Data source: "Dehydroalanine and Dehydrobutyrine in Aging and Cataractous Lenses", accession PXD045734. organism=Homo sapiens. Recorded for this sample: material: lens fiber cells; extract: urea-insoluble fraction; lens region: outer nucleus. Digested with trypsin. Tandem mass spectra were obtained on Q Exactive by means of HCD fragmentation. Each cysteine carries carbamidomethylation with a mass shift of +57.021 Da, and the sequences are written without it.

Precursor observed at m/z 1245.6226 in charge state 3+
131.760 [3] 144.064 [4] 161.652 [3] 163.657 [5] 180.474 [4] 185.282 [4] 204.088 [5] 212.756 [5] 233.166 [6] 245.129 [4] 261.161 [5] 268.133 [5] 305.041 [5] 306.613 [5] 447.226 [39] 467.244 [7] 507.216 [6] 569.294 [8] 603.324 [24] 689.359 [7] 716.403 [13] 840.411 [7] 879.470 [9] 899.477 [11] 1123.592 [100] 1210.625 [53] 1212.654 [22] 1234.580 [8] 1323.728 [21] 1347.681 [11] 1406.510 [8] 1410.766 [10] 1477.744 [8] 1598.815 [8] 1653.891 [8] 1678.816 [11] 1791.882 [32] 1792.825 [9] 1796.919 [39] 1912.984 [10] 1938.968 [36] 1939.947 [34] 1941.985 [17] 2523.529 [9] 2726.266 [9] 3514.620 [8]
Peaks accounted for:
a2	233.166
internal-FP	245.129
b2	261.161
y4	447.226
y5	603.324
y6	716.403
y7	879.470
y9	1123.592
y10	1210.625
b10	1234.580
y11	1323.728
b11	1347.681
y12	1410.766
y14	1598.815
b15	1791.882
y16	1796.919
Call: LFDQFFGEHLLESDLFPTSTSLSPFYLRPPSF
Confidence: high, 90%
Mods: none; Elemental formula: C179H252N38O50; Calculated monoisotopic mass: 3733.8345 Da; Precursor error: +3.1 ppm; Intensity explained: 57%; Cleavages seen: 14 of 31; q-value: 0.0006; Species: Homo sapiens; Measured neutral mass: 3733.846 Da